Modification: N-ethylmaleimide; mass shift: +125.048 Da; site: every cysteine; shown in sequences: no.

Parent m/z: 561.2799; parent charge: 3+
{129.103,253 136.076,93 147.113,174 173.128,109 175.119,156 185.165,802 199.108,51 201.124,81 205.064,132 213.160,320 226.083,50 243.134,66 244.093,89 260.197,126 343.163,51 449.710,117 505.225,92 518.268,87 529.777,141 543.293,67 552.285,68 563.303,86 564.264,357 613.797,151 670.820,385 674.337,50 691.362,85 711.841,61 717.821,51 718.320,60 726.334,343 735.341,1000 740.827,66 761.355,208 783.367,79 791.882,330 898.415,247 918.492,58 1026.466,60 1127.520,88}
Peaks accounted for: 175.12: y1 +R, 518.27: y4 +TNQ, 761.36: y6 +NE, 898.42: y7 +H, 449.71: y7++, 1026.47: y8 +Q, 1127.52: y9 +T, 564.26: y9++, 613.80: y10++ +V, 670.82: y11++ +N, 735.34: y12++ +E, 791.88: y13++ +L, 213.16: b2 +VL, 505.23: y8-NH3++, 726.33: y12-H2O++, 783.37: y13-NH3++, 185.17: a2, 173.13: internal VT-CO, 201.12: internal VT, 226.08: internal EN-H2O, 243.13: internal LE, 244.09: internal EN, 343.16: internal ENV
Putative peptide: VLENVTQHNETNQR (0.99)
Molecular formula: C68H112N24O26
Monoisotopic mass: 1680.8180 Da
Precursor mass error: -0.1 ppm
Matched intensity: 76%
Cleavages seen: 10 of 13
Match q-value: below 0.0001
Measured neutral mass: 1680.818 Da
Order not shown by the fragments: N9-E10, T11-Q13

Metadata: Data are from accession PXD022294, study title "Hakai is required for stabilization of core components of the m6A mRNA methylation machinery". Derived from Drosophila melanogaster. Sample details: strain: S2R+; material: cells; genotype: control knockdown (lacZ dsRNA). The digestion used trypsin. Precursors were fragmented using HCD; instrument: Q Exactive Plus.